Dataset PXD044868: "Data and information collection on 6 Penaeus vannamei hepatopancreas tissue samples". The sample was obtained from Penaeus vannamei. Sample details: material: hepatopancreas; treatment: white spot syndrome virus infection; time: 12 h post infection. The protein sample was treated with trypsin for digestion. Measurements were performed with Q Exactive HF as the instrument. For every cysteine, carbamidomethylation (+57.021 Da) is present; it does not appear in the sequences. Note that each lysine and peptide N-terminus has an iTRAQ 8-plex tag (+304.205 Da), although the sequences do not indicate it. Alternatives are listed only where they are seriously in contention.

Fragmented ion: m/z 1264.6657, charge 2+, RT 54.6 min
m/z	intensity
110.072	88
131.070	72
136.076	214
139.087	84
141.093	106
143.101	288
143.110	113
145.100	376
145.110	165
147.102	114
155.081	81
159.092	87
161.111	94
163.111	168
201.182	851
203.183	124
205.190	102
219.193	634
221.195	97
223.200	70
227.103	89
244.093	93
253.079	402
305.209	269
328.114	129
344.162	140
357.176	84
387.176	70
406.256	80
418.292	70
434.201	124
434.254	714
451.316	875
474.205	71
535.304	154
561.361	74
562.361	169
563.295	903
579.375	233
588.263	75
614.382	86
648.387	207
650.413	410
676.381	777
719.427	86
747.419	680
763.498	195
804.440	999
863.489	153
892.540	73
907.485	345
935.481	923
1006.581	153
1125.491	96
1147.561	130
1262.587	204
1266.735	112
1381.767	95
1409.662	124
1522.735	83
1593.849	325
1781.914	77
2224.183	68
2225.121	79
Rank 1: EELAGMPDDFINELAQK - 0.99
Modified residues: only the fixed ones; Formula: C97[13C]14H178N26[15N]2O36S; Calculated mass: 2527.3090 Da; Protein match: Peptidase M3A/M3B catalytic domain-containing protein (C7M84_019277, A0A3R7PE80); Observed mass: 2527.317 Da; Residues the ladder does not order: P7-D8
Peak identities:
- int(NE), 244.093
- int(PDD), 328.114
- int(INE), 357.176
- a1, 406.256
- b1, 434.254
- y1, 451.316
- a2, 535.304
- b2, 563.295
- y2, 579.375
- int(PDDFI), 588.263
- a3, 648.387
- y3, 650.413
- b3, 676.381
- a4, 719.427
- b4, 747.419
- y4, 763.498
- b5, 804.440
- y5, 892.540
- a6, 907.485
- b6, 935.481
- y6, 1006.581
- b8, 1147.561
- b9, 1262.587
- y8, 1266.735
- y9, 1381.767
- b10, 1409.662
- b11, 1522.735
- y11, 1593.849
- y13, 1781.914